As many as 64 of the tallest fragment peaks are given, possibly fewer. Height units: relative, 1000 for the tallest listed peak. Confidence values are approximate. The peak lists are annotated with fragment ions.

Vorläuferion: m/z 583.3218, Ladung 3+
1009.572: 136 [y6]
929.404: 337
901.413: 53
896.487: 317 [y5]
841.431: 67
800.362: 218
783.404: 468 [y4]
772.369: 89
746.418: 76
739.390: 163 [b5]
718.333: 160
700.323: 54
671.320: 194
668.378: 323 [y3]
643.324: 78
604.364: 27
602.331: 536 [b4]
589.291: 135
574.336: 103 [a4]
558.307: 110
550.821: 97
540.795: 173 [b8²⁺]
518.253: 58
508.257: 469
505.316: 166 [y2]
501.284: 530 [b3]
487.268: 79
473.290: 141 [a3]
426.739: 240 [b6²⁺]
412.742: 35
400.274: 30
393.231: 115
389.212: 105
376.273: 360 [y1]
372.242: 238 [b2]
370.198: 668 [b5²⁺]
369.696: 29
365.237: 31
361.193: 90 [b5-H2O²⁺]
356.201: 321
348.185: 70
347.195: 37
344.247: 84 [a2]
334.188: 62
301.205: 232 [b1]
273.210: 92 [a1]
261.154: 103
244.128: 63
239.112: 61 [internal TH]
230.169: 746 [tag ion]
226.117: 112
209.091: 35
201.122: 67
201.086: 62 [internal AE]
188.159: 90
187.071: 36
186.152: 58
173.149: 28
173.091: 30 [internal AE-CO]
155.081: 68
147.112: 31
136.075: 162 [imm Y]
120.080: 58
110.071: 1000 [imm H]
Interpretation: [TMT6plex]-AAETHLIDYEK[TMT6plex]
Reliability: 0.99
Modified residues: a TMT 6/10/11-plex tag on the N-terminus and a TMT 6/10/11-plex tag on K11; Elemental formula: C73[13C]8H128N16[15N]2O24; Calculated mass: 1746.9558 Da; Matched intensity: 65%; Backbone bonds with an ion: 10 of 10; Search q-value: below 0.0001; From protein: Ectonucleoside triphosphate diphosphohydrolase 5 (Entpd5, Q6P6S9); Order taken from the database: none

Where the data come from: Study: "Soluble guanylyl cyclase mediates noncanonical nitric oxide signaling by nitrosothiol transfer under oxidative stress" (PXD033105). The study's record names Mus musculus and Rattus norvegicus. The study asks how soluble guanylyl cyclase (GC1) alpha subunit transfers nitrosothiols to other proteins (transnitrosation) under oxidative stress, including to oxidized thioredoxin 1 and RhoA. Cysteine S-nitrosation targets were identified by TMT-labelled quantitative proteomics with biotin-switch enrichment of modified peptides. Digestion enzyme: trypsin. MS used: Q Exactive HF.